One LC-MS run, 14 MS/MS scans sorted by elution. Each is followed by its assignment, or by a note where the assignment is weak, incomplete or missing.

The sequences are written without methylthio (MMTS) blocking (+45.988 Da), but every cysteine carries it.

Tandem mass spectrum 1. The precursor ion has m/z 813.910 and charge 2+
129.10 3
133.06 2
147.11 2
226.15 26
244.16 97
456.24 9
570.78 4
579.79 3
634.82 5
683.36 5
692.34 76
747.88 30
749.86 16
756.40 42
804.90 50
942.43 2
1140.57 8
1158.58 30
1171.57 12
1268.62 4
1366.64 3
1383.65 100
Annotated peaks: y1+ at 147.11, y4+ at 456.24, y10+ at 1158.58, y10++ at 579.79, y13++ at 756.40, b8+ at 942.43, b10+ at 1171.57, b11+ at 1268.62, b11++ at 634.82, b12+ at 1383.65, b12++ at 692.34, y1-H2O+ at 129.10, y2-H2O+ at 226.15, y10-H2O+ at 1140.57, y10-H2O++ at 570.78, y12-H2O++ at 683.36, y13-NH3++ at 747.88, precursor-H2O++ at 804.90
Putative IDs: {"DQPKPQPETKPDPK, carrying a sodium ion in place of a proton (+21.982 Da) at an undetermined site": "highly likely"}

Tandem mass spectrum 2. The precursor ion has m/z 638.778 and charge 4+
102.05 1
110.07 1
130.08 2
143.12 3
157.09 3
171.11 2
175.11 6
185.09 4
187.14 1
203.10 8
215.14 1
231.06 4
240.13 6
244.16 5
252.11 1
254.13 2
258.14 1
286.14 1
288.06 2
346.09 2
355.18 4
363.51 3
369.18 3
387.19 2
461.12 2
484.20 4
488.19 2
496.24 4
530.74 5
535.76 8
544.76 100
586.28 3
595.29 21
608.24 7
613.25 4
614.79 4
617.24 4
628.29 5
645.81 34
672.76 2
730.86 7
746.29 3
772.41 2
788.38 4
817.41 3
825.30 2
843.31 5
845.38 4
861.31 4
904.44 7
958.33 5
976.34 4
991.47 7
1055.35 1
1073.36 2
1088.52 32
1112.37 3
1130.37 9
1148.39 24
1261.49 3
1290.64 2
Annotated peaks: y2+ at 244.16, y7+ at 817.41, y8+ at 904.44, y9+ at 991.47, y9++ at 496.24, y10+ at 1088.52, y10++ at 544.76, y10+++ at 363.51, y11++ at 595.29, y12++ at 645.81, y14++ at 730.86, y15++ at 788.38, b2+ at 258.14, b3+ at 387.19, b6+ at 746.29, b7+ at 861.31, b8+ at 976.34, b10+ at 1148.39, b11+ at 1261.49, y10-H2O++ at 535.76, y11-H2O++ at 586.28, b2-H2O+ at 240.13, b3-H2O+ at 369.18, b4-H2O+ at 484.20, b5-H2O+ at 613.25, b7-H2O+ at 843.31, b8-H2O+ at 958.33, b9-H2O+ at 1073.36, b10-H2O+ at 1130.37, b12-H2O++ at 672.76, a1+ at 102.05, internal-GI-CO at 143.12, internal-GI at 171.11, internal-IT-CO at 187.14, internal-IT at 215.14, internal-DD at 231.06, internal-DGI at 286.14, internal-DDD at 346.09
Putative IDs: {"EKEDEDDDDGITTPSSTDDNKPK selected as M+1": "almost certain"}
Elemental formula: C101H159N27O50
Explained intensity: 82%

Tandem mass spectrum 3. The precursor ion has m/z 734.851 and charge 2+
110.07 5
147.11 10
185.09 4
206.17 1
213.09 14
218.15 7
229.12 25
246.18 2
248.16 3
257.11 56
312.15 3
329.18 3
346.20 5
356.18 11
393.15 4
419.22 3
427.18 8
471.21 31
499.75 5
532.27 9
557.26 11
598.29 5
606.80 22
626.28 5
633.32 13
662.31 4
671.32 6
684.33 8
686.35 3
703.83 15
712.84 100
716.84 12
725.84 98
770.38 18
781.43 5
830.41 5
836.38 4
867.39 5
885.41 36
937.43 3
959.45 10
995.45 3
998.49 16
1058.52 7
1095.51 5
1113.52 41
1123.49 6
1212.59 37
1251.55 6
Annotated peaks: y1+ at 147.11, y2+ at 218.15, y5+ at 532.27, y6+ at 633.32, y7+ at 770.38, y8+ at 885.41, y9+ at 998.49, y9++ at 499.75, y10+ at 1113.52, y10++ at 557.26, y11+ at 1212.59, y11++ at 606.80, y12++ at 671.32, b2+ at 257.11, b3+ at 356.18, b4+ at 471.21, b7+ at 836.38, b8+ at 937.43, b10+ at 1123.49, b11+ at 1251.55, b11++ at 626.28, y3-NH3+ at 329.18, y10-H2O+ at 1095.51, y12-H2O++ at 662.31, a2+ at 229.12, precursor-H2O++ at 725.84, immonium H at 110.07
Putative IDs: {"(+26)-TEVDIDHTGEQAK": "about even"}

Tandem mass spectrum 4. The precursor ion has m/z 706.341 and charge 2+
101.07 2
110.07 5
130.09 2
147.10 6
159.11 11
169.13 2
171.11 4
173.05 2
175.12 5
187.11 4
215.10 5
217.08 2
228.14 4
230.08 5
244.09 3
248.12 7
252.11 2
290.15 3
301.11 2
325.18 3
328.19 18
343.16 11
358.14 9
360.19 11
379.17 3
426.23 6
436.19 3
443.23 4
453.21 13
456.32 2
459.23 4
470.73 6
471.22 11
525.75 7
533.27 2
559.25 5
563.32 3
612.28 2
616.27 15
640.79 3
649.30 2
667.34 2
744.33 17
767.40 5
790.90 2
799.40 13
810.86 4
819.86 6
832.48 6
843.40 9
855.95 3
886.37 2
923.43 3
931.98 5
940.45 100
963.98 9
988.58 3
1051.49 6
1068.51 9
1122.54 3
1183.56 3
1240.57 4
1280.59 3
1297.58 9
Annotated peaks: y1+ at 175.12, y2+ at 290.15, y3+ at 453.21, y4+ at 616.27, y5+ at 744.33, y6+ at 843.40, y7+ at 940.45, y7++ at 470.73, y8+ at 1068.51, y10+ at 1240.57, y11+ at 1297.58, y11++ at 649.30, b2+ at 171.11, b4+ at 343.16, b5+ at 471.22, b7+ at 667.34, y3-NH3+ at 436.19, y7-NH3+ at 923.43, y8-NH3+ at 1051.49, y8-H2O++ at 525.75, y11-NH3++ at 640.79, a5+ at 443.23, internal-GD at 173.05, internal-GGD at 230.08, internal-DQ at 244.09, internal-GDQ at 301.11, internal-GGDQ at 358.14, immonium Q at 101.07
Putative IDs: {"LGGDQPVQYYDR selected as M+1": "almost certain"}
Elemental formula: C62H91N17O21
Explained intensity: 60%

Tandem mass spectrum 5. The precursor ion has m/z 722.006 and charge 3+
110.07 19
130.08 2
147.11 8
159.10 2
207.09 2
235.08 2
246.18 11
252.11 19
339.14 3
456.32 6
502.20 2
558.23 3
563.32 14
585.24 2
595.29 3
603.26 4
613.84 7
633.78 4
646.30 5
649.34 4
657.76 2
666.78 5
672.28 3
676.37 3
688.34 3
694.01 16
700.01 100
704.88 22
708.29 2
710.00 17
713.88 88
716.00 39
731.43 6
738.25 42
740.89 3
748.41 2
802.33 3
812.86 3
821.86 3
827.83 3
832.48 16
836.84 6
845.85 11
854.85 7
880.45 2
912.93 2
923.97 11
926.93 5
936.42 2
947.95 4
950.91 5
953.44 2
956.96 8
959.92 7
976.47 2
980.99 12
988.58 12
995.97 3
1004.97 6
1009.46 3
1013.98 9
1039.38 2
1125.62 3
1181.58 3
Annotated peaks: y1+ at 147.11, y2+ at 246.18, y4+ at 456.32, y7+ at 731.43, y8+ at 832.48, y17++ at 956.96, y18++ at 1013.98, b2+ at 252.11, b3+ at 339.14, b4+ at 502.20, b5+ at 603.26, b11++ at 666.78, b15++ at 854.85, b17++ at 959.92, b18++ at 1009.46, y1-NH3+ at 130.08, y17-H2O++ at 947.95, y18-H2O++ at 1004.97, b2-NH3+ at 235.08, b5-H2O+ at 585.24, b11-H2O++ at 657.76, b12-H2O++ at 708.29, b14-H2O++ at 802.33, b15-H2O++ at 845.85, b17-H2O++ at 950.91, precursor-H2O+++ at 716.00, immonium H at 110.07
Putative IDs: {"HNSYTCE(me)ATHKTSTSPIVK": "about even", "HNSYTCEATHK(me)TSTSPIVK": "less likely"}
The peaks do not settle the modification site.

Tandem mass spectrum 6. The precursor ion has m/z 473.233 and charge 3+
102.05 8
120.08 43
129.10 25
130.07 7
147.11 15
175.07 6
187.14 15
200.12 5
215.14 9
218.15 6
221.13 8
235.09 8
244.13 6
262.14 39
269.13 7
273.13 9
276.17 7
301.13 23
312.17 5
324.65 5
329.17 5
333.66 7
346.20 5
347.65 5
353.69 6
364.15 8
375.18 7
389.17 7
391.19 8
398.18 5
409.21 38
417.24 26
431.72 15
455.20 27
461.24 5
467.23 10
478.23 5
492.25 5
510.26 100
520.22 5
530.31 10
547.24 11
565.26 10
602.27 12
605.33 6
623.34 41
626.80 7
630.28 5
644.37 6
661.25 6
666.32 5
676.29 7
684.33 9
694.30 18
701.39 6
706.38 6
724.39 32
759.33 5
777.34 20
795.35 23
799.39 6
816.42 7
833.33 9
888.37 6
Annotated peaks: -
Putative IDs: no peptide assigned

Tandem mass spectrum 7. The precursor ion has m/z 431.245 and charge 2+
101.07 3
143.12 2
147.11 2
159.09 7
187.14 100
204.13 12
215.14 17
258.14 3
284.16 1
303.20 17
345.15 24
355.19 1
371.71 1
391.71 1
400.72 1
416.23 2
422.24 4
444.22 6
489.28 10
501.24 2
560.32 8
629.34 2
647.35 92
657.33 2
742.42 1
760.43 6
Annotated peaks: y1+ at 147.11, y2+ at 204.13, y3+ at 303.20, y4+ at 489.28, y5+ at 560.32, y6+ at 647.35, y7+ at 760.43, b2+ at 215.14, y6-H2O+ at 629.34, y7-H2O+ at 742.42, y7-H2O++ at 371.71, b3-H2O+ at 284.16, a2+ at 187.14, precursor-H2O++ at 422.24, internal-SAW at 345.15, internal-SAWV at 444.22, immonium W at 159.09
Putative IDs: {"TLSAWVGK": "almost certain"}
Elemental formula: C40H64N10O11
Explained intensity: 95%

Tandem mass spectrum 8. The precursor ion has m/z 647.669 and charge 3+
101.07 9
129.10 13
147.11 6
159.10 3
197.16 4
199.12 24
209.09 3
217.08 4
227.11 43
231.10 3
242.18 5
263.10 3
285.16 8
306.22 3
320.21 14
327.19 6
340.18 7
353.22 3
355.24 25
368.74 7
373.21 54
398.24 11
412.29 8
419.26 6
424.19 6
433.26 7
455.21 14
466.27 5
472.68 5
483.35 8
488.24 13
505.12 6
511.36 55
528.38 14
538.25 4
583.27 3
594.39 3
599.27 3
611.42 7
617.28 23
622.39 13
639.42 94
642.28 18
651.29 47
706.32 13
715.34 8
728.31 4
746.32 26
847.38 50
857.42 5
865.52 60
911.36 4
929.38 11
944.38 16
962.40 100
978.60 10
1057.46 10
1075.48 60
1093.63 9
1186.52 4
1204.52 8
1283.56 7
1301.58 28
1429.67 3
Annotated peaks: y1+ at 147.11, y3+ at 373.21, y4+ at 488.24, y5+ at 617.28, y6+ at 746.32, y7+ at 847.38, y7++ at 424.19, y8+ at 962.40, y9+ at 1075.48, y9++ at 538.25, y10+ at 1204.52, y11+ at 1301.58, y11++ at 651.29, b4+ at 412.29, b5+ at 511.36, b6+ at 639.42, b6++ at 320.21, b7++ at 368.74, b8+ at 865.52, b8++ at 433.26, b9+ at 978.60, b10+ at 1093.63, y5-H2O+ at 599.27, y6-H2O+ at 728.31, y8-H2O+ at 944.38, y9-H2O+ at 1057.46, y10-H2O+ at 1186.52, y11-H2O+ at 1283.56, y11-H2O++ at 642.28, y12-H2O++ at 706.32, b6-NH3+ at 622.39, a6+ at 611.42, internal-DT at 217.08, internal-TE at 231.10, internal-GVQ at 285.16, internal-IGVQ at 398.24, internal-PEID at 455.21, immonium Q at 101.07
Putative IDs: {"KLIGVQPEIDTEEDPEK selected as M+1": "almost certain"}
Elemental formula: C84H138N20O32
Explained intensity: 79%

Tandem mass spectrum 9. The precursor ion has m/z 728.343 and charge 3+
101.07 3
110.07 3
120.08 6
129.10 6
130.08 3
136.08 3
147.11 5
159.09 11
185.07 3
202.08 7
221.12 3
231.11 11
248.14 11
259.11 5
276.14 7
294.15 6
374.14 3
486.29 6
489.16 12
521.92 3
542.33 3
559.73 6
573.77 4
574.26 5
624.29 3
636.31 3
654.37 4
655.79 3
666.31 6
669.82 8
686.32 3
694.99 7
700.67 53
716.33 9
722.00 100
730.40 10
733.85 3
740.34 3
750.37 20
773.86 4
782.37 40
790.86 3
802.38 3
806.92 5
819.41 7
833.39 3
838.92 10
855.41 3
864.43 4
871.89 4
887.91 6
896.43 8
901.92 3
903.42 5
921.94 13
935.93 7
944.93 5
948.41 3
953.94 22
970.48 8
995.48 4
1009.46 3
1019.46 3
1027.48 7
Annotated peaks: y1+ at 147.11, y2+ at 294.15, y5+ at 686.32, y6+ at 833.39, y7+ at 948.41, y8+ at 1019.46, y11++ at 655.79, y12++ at 733.85, y13++ at 782.37, y14++ at 838.92, y15++ at 896.43, y16++ at 953.94, y17++ at 1027.48, b6+ at 716.33, b16++ at 944.93, y13-CH4SO++ at 750.37, y13-NH3++ at 773.86, y14-CH4SO++ at 806.92, y15-CH4SO++ at 864.43, y15-NH3++ at 887.91, y16-CH4SO++ at 921.94, y17-CH4SO++ at 995.48, b2-NH3+ at 259.11, b3-NH3+ at 374.14, b4-NH3+ at 489.16, b7-NH3+ at 855.41, b10-NH3++ at 573.77, b12-H2O++ at 666.31, b13-NH3++ at 740.34, b14-NH3++ at 790.86, b15-H2O++ at 871.89, b16-H2O++ at 935.93, a1+ at 101.07, a2+ at 248.14, precursor-H2O+++ at 722.00, immonium H at 110.07, immonium F at 120.08, immonium Y at 136.08
Putative IDs: {"QFDDIPRPGHADFTYQM(ox)K selected as M+1": "almost certain"}
Elemental formula: C97H140N26O30S
Explained intensity: 66%

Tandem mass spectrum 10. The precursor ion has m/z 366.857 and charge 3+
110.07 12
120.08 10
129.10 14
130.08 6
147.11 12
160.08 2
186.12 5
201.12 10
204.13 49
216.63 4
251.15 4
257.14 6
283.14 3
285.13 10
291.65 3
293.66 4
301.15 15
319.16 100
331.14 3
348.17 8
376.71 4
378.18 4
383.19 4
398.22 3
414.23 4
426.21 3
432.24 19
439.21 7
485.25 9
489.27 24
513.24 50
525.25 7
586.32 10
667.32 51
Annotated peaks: y1+ at 147.11, y2+ at 204.13, y3+ at 319.16, y3++ at 160.08, y4+ at 432.24, y4++ at 216.63, y5+ at 489.27, y6+ at 586.32, y6++ at 293.66, b4+ at 513.24, b6+ at 667.32, y1-H2O+ at 129.10, y2-H2O+ at 186.12, y3-H2O+ at 301.15, y4-H2O+ at 414.23, b3-H2O+ at 348.17, b8-H2O++ at 439.21, a2+ at 201.12, a4+ at 485.25, internal-LH at 251.15, internal-HF-CO at 257.14, internal-HF at 285.13, internal-PGLN(deam) at 383.19, internal-LHF at 398.22, immonium H at 110.07, immonium F at 120.08
Putative IDs: {"DLHFPGLN(deam)GK": "almost certain"}
Elemental formula: C50H75N13O15
Explained intensity: 93%

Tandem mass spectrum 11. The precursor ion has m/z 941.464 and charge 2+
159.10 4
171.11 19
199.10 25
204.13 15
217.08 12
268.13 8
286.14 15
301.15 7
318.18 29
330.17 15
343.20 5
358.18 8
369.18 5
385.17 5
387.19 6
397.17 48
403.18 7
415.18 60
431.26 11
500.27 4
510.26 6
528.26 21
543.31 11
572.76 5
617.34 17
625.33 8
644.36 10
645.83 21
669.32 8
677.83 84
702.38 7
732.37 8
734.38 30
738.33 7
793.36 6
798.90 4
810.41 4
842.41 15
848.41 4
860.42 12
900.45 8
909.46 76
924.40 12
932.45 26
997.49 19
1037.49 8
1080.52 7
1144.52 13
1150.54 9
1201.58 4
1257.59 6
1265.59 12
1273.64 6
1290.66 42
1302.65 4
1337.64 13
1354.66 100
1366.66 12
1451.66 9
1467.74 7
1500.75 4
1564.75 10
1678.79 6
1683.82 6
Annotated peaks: -
Putative IDs: not identified

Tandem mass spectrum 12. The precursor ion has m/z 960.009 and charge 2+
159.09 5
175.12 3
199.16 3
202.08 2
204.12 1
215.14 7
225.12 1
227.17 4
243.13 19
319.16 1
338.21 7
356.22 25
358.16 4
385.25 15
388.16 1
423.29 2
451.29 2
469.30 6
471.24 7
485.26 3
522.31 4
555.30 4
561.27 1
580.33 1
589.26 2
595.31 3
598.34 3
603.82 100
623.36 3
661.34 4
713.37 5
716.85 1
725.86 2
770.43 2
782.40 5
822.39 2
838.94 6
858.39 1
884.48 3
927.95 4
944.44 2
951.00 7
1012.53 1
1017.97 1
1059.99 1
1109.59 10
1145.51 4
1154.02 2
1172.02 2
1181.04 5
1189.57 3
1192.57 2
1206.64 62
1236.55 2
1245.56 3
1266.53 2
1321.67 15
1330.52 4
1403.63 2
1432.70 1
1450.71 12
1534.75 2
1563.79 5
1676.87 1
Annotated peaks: y1+ at 175.12, y3+ at 385.25, y4+ at 522.31, b2+ at 243.13, b3+ at 356.22, b4+ at 469.30, b5+ at 598.34, b6+ at 713.37, b2-H2O+ at 225.12, b3-H2O+ at 338.21, b4-H2O+ at 451.29, b5-H2O+ at 580.33, a2+ at 215.14, internal-LED at 358.16, internal-LLED at 471.24
Putative IDs: {"EILLEDPPQNM(ox)VHPLR selected as M+2": "more likely than not"}

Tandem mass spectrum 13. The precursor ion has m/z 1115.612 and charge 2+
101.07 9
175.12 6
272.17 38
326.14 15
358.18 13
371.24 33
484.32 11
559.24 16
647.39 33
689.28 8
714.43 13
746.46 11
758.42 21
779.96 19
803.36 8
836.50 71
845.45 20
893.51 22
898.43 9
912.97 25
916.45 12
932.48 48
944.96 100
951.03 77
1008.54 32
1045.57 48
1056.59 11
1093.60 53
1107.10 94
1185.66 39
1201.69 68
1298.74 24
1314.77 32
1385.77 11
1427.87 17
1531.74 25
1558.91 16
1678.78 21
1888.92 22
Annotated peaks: y1+ at 175.12, y11+ at 1201.69, y12+ at 1314.77, y13+ at 1427.87, y13++ at 714.43, y14+ at 1558.91, y14++ at 779.96, y15++ at 836.50, y17++ at 951.03, y18++ at 1008.54, b5+ at 559.24, b7+ at 803.36, b8+ at 916.45, precursor-NH3++ at 1107.10
Putative IDs: {"TLDNDIMLIKLSSP(ox)VTLNAR": "less likely"}

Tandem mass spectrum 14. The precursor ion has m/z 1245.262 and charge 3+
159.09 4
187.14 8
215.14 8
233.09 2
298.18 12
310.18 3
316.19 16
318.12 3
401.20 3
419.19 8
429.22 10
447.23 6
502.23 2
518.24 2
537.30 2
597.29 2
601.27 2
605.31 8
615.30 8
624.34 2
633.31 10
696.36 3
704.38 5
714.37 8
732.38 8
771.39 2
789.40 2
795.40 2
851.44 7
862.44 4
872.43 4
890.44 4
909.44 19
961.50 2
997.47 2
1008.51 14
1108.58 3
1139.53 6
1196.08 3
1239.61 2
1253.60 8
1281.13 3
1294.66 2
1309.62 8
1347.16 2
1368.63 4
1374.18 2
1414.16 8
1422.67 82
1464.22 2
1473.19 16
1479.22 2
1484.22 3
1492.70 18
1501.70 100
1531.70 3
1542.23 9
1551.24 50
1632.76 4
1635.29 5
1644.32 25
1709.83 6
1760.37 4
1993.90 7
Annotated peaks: y2+ at 310.18, y4+ at 537.30, b2+ at 215.14, b3+ at 316.19, b4+ at 447.23, b5+ at 633.31, b6+ at 732.38, b7+ at 789.40, b8+ at 890.44, y28-NH3++ at 1492.70, y29-NH3++ at 1542.23, b3-H2O+ at 298.18, b4-H2O+ at 429.22, b5-H2O+ at 615.30, b6-H2O+ at 714.37, b7-H2O+ at 771.39, b8-H2O+ at 872.43, a2+ at 187.14, a5+ at 605.31, a6+ at 704.38, internal-TMWV at 518.24, immonium W at 159.09
Putative IDs: {"TLTMWVGTPEGGILHFPTYTYEN(deam)MVGGGNANLYK selected as M+1": "about even", "TLTMWVGTPEGGILHFPTYTYENMVGGGN(deam)ANLYK selected as M+1": "less likely"}

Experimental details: Cleaved with trypsin. MS used: LTQ Orbitrap Elite.